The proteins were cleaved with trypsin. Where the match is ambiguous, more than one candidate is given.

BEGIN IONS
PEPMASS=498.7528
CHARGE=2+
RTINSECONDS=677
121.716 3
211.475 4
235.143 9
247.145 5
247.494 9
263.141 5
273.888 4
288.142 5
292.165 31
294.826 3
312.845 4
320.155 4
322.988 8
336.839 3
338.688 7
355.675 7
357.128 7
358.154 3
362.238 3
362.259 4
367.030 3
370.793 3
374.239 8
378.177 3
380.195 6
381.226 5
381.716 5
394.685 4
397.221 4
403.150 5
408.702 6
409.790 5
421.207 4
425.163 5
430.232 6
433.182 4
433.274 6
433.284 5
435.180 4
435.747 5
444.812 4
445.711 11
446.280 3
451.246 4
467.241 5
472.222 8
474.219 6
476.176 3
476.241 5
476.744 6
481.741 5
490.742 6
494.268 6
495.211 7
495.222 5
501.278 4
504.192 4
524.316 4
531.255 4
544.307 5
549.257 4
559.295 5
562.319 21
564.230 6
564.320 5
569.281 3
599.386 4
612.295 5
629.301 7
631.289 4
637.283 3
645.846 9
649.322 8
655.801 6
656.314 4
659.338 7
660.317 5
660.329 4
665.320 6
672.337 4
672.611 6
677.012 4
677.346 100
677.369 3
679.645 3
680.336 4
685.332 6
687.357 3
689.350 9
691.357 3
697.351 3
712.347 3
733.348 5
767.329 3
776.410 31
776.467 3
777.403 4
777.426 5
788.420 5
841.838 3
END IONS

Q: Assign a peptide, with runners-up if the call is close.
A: (cam)-YVDEASKK
Reliability: fairly confident, 85%

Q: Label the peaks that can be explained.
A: 362.238 [y(3)], 433.274 [y(4)], 562.319 [y(5)], 677.346 [y(6)], 776.410 [y(7)], 320.155 [b(2)], 435.180 [b(3)], 564.230 [b(4)], 544.307 [y(5)-H2O], 659.338 [y(6)-H2O], 660.317 [y(6)-NH3], 380.195 [y(7)-NH3²⁺], 292.165 [a(2)]

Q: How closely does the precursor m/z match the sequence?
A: That is an error of -1.3 ppm, since the calculated m/z is 498.7535.